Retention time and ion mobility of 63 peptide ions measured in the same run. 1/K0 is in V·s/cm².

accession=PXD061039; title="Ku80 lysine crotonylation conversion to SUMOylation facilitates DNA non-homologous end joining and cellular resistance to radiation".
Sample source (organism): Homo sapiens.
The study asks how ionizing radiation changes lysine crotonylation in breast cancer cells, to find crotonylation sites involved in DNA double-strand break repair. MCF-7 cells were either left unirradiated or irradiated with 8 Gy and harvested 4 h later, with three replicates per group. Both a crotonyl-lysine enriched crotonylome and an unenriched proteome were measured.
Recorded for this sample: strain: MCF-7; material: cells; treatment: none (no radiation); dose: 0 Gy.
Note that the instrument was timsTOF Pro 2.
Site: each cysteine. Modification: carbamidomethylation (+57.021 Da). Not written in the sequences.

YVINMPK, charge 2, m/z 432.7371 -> 1/K0 0.782, RT 24.2 min
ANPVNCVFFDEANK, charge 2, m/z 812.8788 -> 1/K0 1.040, RT 41.8 min
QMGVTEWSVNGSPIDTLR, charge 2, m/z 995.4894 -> 1/K0 1.162, RT 59.2 min
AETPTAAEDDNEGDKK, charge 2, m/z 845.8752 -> 1/K0 1.050, RT 3.7 min
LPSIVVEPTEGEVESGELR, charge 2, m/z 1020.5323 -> 1/K0 1.173, RT 53.9 min
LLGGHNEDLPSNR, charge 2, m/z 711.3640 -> 1/K0 1.021, RT 11.0 min
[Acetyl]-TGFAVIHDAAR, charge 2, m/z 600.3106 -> 1/K0 0.970, RT 31.8 min
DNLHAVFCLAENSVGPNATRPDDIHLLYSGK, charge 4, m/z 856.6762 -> 1/K0 1.060, RT 67.3 min
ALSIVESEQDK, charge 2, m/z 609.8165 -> 1/K0 0.941, RT 17.3 min
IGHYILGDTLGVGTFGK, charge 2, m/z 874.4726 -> 1/K0 1.121, RT 53.0 min
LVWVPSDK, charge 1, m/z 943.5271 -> 1/K0 1.207, RT 28.2 min
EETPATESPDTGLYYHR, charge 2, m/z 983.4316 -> 1/K0 1.151, RT 18.8 min
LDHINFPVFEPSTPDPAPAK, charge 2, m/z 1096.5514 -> 1/K0 1.233, RT 56.8 min
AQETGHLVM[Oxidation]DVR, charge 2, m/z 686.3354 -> 1/K0 1.018, RT 8.2 min
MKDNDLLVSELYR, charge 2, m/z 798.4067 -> 1/K0 1.077, RT 42.7 min
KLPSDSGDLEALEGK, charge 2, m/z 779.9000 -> 1/K0 1.043, RT 28.0 min
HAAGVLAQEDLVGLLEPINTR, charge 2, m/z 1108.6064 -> 1/K0 1.280, RT 70.2 min
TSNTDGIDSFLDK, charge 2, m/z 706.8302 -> 1/K0 0.976, RT 40.0 min
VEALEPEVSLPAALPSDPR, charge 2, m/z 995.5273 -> 1/K0 1.192, RT 61.7 min
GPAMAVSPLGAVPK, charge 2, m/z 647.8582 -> 1/K0 0.946, RT 39.6 min
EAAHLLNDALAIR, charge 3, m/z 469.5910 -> 1/K0 0.785, RT 39.7 min
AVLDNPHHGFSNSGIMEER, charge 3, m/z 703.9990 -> 1/K0 0.915, RT 21.5 min
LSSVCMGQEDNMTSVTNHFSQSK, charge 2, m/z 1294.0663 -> 1/K0 1.326, RT 35.6 min
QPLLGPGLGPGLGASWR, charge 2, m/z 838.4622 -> 1/K0 1.090, RT 62.3 min
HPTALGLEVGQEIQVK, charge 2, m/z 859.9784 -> 1/K0 1.120, RT 39.1 min
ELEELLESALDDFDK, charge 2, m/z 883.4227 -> 1/K0 1.108, RT 84.8 min
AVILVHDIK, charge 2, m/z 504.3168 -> 1/K0 0.871, RT 18.8 min
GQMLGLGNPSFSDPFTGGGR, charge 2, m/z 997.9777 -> 1/K0 1.148, RT 64.9 min
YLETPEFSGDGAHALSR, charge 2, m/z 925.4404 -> 1/K0 1.138, RT 32.4 min
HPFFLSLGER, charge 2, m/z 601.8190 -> 1/K0 0.953, RT 40.6 min
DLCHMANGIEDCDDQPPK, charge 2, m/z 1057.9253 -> 1/K0 1.180, RT 29.7 min
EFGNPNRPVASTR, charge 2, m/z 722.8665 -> 1/K0 0.987, RT 7.1 min
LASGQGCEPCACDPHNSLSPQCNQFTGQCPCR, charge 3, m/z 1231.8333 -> 1/K0 1.094, RT 26.5 min
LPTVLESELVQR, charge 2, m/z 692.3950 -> 1/K0 1.008, RT 48.5 min
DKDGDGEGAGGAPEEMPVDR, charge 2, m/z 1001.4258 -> 1/K0 1.119, RT 15.0 min
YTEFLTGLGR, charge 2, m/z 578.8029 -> 1/K0 0.905, RT 42.6 min
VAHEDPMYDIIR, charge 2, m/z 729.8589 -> 1/K0 1.019, RT 33.4 min
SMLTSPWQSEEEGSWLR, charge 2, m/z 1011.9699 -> 1/K0 1.169, RT 63.9 min
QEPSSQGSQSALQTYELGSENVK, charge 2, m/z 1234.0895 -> 1/K0 1.268, RT 33.7 min
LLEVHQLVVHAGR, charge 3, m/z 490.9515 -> 1/K0 0.824, RT 24.7 min
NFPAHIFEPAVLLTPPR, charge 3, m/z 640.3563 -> 1/K0 0.944, RT 68.9 min
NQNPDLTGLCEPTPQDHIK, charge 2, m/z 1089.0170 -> 1/K0 1.219, RT 28.6 min
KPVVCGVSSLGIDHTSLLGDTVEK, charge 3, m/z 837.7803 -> 1/K0 1.041, RT 46.1 min
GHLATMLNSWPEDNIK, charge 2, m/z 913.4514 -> 1/K0 1.176, RT 44.0 min
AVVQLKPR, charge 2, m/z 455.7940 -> 1/K0 0.849, RT 6.8 min
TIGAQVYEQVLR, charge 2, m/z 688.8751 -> 1/K0 0.975, RT 44.0 min
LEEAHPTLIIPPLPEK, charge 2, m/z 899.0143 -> 1/K0 1.159, RT 52.0 min
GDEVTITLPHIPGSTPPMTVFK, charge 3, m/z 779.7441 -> 1/K0 0.932, RT 71.3 min
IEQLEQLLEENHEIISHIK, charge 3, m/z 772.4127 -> 1/K0 0.975, RT 64.3 min
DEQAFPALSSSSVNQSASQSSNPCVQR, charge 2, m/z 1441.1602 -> 1/K0 1.348, RT 38.6 min
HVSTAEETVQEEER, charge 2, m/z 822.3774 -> 1/K0 1.041, RT 7.1 min
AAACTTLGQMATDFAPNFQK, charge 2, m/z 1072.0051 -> 1/K0 1.233, RT 61.7 min
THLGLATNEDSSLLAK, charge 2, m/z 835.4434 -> 1/K0 1.114, RT 29.9 min
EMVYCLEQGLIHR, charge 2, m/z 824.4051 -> 1/K0 1.106, RT 45.2 min
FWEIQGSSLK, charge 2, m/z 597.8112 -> 1/K0 0.926, RT 40.0 min
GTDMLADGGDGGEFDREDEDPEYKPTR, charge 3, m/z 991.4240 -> 1/K0 1.043, RT 29.7 min
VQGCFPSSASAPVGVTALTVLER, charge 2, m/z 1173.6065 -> 1/K0 1.296, RT 69.9 min
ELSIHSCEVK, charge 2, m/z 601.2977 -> 1/K0 0.949, RT 9.4 min
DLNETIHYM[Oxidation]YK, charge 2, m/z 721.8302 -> 1/K0 1.032, RT 24.2 min
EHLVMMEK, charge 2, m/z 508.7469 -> 1/K0 0.847, RT 9.5 min
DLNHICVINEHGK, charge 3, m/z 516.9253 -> 1/K0 0.810, RT 15.2 min
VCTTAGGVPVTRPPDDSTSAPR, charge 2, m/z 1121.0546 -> 1/K0 1.208, RT 18.2 min
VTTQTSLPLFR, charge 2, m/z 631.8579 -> 1/K0 0.953, RT 43.0 min